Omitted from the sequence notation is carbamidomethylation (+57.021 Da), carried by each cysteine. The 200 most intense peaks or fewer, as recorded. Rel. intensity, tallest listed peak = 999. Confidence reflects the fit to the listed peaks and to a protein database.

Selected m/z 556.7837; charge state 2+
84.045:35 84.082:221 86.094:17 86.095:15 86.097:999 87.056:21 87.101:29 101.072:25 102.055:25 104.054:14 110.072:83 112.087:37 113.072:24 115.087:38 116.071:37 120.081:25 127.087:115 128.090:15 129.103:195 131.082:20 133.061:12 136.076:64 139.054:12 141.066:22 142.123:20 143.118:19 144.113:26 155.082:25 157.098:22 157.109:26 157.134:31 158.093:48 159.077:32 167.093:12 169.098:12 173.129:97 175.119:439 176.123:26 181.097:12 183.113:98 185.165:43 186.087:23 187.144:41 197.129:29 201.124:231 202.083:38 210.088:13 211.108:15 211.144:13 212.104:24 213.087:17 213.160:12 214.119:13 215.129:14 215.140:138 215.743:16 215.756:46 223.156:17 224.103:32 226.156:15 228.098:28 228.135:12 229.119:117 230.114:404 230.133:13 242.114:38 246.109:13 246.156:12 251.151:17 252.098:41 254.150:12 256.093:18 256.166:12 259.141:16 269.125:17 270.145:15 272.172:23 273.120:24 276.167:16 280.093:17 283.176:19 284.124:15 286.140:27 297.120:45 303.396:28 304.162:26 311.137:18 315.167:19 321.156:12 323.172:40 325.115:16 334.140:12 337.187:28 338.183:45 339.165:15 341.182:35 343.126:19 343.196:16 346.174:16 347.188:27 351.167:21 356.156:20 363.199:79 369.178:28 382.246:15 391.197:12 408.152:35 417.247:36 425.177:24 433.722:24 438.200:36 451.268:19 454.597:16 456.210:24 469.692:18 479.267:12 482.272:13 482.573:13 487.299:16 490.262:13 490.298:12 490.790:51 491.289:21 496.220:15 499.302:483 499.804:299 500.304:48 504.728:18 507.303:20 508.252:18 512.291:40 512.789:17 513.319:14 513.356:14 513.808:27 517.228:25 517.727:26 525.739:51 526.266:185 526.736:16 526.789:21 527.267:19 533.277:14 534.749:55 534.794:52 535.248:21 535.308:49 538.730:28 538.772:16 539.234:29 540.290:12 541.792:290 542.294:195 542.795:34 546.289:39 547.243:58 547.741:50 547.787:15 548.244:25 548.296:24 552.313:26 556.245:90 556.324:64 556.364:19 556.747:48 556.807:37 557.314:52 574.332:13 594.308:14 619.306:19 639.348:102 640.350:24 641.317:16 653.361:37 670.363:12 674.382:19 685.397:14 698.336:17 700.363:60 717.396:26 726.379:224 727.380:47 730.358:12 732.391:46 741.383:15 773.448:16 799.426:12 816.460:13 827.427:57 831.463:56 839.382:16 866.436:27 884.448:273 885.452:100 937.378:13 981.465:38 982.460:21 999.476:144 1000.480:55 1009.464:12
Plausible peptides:
1. LN[+0.9840]GTSLYSTR (99%)
Formula: C47H77N13O18
Calculated mass: 1111.5510 Da
Mass error: +1.7 ppm
Source protein: Arginine--tRNA ligase (argS, Q6LYG5)
Location: 305-314
Species: Methanococcus maripaludis
Neutral mass: 1111.553 Da
Order taken from the database: none
Fragment ions: 175.12 y1; 276.17 y2; 363.20 y3; 526.27 y4; 639.35 y5; 726.38 y6; 827.43 y7; 884.45 y8; 999.48 y9; 229.12 b2; 286.14 b3; 157.11 y1-H2O; 158.09 y1-NH3; 259.14 y2-NH3; 346.17 y3-NH3; 508.25 y4-H2O; 866.44 y8-H2O; 433.72 y8-H2O++; 981.47 y9-H2O; 211.11 b2-H2O; 369.18 b4-H2O; 456.21 b5-H2O; 201.12 a2; 131.08 int. GT-CO; 141.07 int. GT-H2O; 159.08 int. GT; 228.10 int. GTS-H2O; 246.11 int. GTS; 86.10 Imm-L/I; 112.09 Imm-R-NH3; 136.08 Imm-Y; 87.10 Imm-L/I iso1; 176.12 y1 iso1; 527.27 y4 iso1; 640.35 y5 iso1; 727.38 y6 iso1; 885.45 y8 iso1; 982.46 y9-H2O iso1; 1000.48 y9 iso1

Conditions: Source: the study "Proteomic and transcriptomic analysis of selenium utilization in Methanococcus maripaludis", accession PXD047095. This sample is of Methanococcus maripaludis origin. Protease used: trypsin. Instrument: Q Exactive; fragmentation: HCD.